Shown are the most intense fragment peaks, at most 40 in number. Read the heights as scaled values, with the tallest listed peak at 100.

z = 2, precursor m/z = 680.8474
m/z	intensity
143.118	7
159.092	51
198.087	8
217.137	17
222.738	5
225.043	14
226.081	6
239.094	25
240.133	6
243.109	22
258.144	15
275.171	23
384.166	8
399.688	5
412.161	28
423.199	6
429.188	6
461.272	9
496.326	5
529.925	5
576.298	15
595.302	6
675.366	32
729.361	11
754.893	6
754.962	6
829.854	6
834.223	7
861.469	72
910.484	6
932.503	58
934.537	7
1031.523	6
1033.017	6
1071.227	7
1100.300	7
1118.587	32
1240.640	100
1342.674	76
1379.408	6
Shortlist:
#1 QNWASVVDSVQK - very strong, 99%
PTMs: none
Formula: C59H93N17O20
Backbone bonds with an ion: 7 of 11
Organism: Mus musculus
Measured neutral mass: 1359.680 Da
Order taken from the database: Q1-N2, S5-V6, S9-V10, Q11-K12
Fragment ions: Imm-W 159.092 | b2-NH3 226.081 | b2 243.109 | y2-NH3 258.144 | y2 275.171 | b3-NH3 412.161 | b3 429.188 | y4 461.272 | y5 576.298 | y6 675.366 | y8 861.469 | y9 932.503 | y10 1118.587

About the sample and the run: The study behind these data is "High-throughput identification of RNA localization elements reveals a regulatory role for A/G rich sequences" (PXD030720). Sample: Mus musculus. Sample details: material: RNA pull-down eluate from differentiated neuronal cell lysate; extract: desthiobiotinylated RNA affinity purification. The peptides come from proteins digested with trypsin. Instrument: Q Exactive HF. Peaks come from MaxQuant's processed lists, in which most multiply charged fragments are given as 1+.